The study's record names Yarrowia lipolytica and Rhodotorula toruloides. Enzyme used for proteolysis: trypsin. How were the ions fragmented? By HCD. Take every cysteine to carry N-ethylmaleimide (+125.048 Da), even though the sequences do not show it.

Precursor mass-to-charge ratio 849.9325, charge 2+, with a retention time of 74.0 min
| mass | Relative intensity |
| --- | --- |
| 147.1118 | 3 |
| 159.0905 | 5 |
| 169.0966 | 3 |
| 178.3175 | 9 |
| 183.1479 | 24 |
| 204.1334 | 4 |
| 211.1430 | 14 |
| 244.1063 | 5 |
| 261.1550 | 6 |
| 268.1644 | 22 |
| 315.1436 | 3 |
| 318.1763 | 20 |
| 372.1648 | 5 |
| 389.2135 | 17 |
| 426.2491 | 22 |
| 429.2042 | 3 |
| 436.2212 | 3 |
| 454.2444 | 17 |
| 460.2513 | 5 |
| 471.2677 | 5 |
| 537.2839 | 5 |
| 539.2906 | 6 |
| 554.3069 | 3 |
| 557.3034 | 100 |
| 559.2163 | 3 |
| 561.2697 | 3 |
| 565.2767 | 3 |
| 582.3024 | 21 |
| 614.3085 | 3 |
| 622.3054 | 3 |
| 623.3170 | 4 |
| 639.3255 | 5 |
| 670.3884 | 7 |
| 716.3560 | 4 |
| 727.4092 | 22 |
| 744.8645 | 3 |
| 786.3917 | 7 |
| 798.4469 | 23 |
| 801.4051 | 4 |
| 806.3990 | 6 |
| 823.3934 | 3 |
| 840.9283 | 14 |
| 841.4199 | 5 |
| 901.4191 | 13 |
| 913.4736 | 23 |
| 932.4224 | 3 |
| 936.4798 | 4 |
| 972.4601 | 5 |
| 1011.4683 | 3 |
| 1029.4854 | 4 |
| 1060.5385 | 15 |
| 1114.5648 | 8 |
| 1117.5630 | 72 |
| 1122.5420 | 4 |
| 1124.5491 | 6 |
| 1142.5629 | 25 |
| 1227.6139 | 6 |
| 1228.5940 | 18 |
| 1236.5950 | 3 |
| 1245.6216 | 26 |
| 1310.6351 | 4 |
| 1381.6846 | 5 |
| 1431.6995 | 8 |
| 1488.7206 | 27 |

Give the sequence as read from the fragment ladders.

Charge 2+ and m/z 849.9325 put the neutral mass of the precursor at 1697.850 Da.

The y ions, taken from the C-terminus, build up from water plus a proton (19.018):
y1 147.1118: +128.0940 = K
y2 204.1334: +57.0216 = G
y3 261.1550: +57.0216 = G
y4 318.1763: +57.0213 = G
y5 389.2135: +71.0372 = A
y6 460.2513: +71.0378 = A
y7 557.3034: +97.0521 = P
y8 670.3884: +113.0850 = L/I
y9 727.4092: +57.0208 = G
y10 798.4469: +71.0377 = A
y11 913.4736: +115.0267 = D
y12 1060.5385: +147.0649 = F
y13 1117.5630: +57.0245 = G
y14 1245.6216: +128.0586 = Q
y15 1431.6995: +186.0779 = W
y16 1488.7206: +57.0211 = G
Delta (MH+ - last y): 210.14 = tentatively L/I + P, order unknown

b series, N-terminal residue first, counted from a proton (1.007):
b2 211.1430: +210.1357 = tentatively L/I + P, order unknown
b3 268.1644: +57.0214 = G
b4 454.2444: +186.0800 = W
b5 582.3024: +128.0580 = Q
b6 639.3255: +57.0231 = G
b7 786.3917: +147.0662 = F
b8 901.4191: +115.0274 = D
b9 972.4601: +71.0410 = A
b10 1029.4854: +57.0253 = G
b11 1142.5629: +113.0775 = L/I
b(n) 1381.6846: +239.1217 = residues left unassigned

Combined: <gap 210.1357>GWQGFDAGLPAAGGGK. These steps give only the mass of each gap. Each L may be isoleucine.

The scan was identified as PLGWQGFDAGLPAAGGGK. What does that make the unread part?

210.1357 = PL (calculated 210.137)
Its calculated mass is 1697.853 Da, and the precursor gives 1697.850.

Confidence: near certain, 99%
Peak annotations: 557.3034 y7 | 1117.5630 y13 | 1488.7206 y16 | 1245.6216 y14 | 1142.5629 b11 | 183.1479 a2 | 798.4469 y10 | 913.4736 y11 | 268.1644 b3 | 727.4092 y9 | 426.2491 a4 | 582.3024 b5 | 318.1763 y4 | 1228.5940 y14-NH3 | 389.2135 y5 | 454.2444 b4 | 1060.5385 y12 | 840.9283 precursor-H2O^2+ | 211.1430 b2 | 901.4191 b8 | 1431.6995 y15 | 1114.5648 a11 | 786.3917 b7 | 670.3884 y8 | 261.1550 y3 | 1124.5491 b11-H2O | 1227.6139 y14-H2O | 159.0905 Imm-W | 972.4601 b9 | 372.1648 int(GWQ) | 460.2513 y6 | 244.1063 int(GW) | 1381.6846 b14 | 841.4199 precursor-NH3^2+ | 639.3255 b6 | 204.1334 y2 | 716.3560 y15^2+ | 801.4051 y17^2+ | 1029.4854 b10 | 623.3170 y14^2+ | 744.8645 y16^2+ | 565.2767 b5-NH3 | 554.3069 a5 | 147.1118 y1 | 1011.4683 b10-H2O | 169.0966 int(PA) | 315.1436 int(WQ) | 614.3085 y14-H2O^2+